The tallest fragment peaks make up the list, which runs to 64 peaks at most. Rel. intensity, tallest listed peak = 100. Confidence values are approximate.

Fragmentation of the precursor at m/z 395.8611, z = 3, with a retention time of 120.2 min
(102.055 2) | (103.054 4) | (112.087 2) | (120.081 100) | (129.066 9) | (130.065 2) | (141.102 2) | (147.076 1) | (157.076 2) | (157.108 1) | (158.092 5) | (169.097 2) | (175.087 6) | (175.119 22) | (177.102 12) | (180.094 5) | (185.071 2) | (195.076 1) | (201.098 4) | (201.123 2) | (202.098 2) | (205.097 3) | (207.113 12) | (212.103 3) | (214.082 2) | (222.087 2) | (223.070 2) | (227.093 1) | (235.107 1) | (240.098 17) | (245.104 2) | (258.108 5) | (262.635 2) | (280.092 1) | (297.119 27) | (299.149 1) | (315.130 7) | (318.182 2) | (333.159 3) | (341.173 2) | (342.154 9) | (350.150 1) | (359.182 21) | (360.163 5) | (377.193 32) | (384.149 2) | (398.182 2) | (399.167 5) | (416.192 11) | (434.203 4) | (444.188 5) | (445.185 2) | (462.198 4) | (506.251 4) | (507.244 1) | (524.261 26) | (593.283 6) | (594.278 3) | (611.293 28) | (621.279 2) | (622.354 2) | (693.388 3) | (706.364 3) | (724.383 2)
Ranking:
* EQGFLSYWR, very strong, 99%
PTMs: none; Elemental formula: C56H76N14O15; Error: +0.0 ppm; Intensity explained: 63%; Protein: ADP/ATP translocase 4 (Slc25a31, Q3V132); Residues: 77-85; Organism: Mus musculus; Neutral mass: 1184.561 Da; Residues the ladder does not order: E1-Q2, Y7-W8
Peak labels: 175.119 y1; 524.261 y3; 262.635 y3^2; 611.293 y4; 724.383 y5; 258.108 b2; 315.130 b3; 462.198 b4; 157.108 y1-H2O; 158.092 y1-NH3; 506.251 y3-H2O; 593.283 y4-H2O; 706.364 y5-H2O; 240.098 b2-H2O; 297.119 b3-H2O; 444.188 b4-H2O; 102.055 a1; 434.203 a4; 177.102 GF-CO internal; 201.123 LS internal; 205.097 GF internal; 318.182 GFL internal; 350.150 YW internal; 112.087 Imm-R-NH3; 120.081 Imm-F

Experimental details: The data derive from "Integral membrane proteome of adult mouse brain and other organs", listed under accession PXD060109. This sample is of Mus musculus origin. Protease used: trypsin.